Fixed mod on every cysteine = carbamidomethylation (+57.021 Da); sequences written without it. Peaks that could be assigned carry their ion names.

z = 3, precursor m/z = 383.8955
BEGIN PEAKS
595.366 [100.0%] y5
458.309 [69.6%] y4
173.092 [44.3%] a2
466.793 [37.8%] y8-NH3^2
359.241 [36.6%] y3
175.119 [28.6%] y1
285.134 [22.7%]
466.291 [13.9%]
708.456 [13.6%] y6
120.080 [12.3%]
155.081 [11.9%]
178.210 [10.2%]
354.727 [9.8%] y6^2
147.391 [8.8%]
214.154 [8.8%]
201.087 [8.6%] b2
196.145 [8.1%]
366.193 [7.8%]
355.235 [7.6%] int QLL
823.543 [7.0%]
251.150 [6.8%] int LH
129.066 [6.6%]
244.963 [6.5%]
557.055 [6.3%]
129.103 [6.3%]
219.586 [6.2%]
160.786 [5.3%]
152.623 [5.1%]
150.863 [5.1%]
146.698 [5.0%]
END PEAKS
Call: AEQLLHVALR
How sure: almost certain, 99%
Could also be: -
Calculated monoisotopic mass: 1148.6666 Da | Precursor error: -1.7 ppm | Backbone bonds with an ion: 6 of 9 | Measured neutral mass: 1148.665 Da | Order not shown by the fragments: A1-E2, Q3-L4, A8-L9

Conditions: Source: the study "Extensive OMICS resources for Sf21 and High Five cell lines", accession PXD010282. Species in the dataset: Spodoptera frugiperda and Trichoplusia ni. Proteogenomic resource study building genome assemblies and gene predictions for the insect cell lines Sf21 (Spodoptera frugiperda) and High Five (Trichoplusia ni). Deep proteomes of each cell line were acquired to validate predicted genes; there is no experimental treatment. The sample: strain: High Five; material: cells; extract: tryptic peptides, high pH reversed-phase prefractionated; method: MaxQuant Andromeda peak list, HCD FTMS. Digested with trypsin. The peak lists were processed by MaxQuant, which moves fragments of known charge to their 1+ m/z.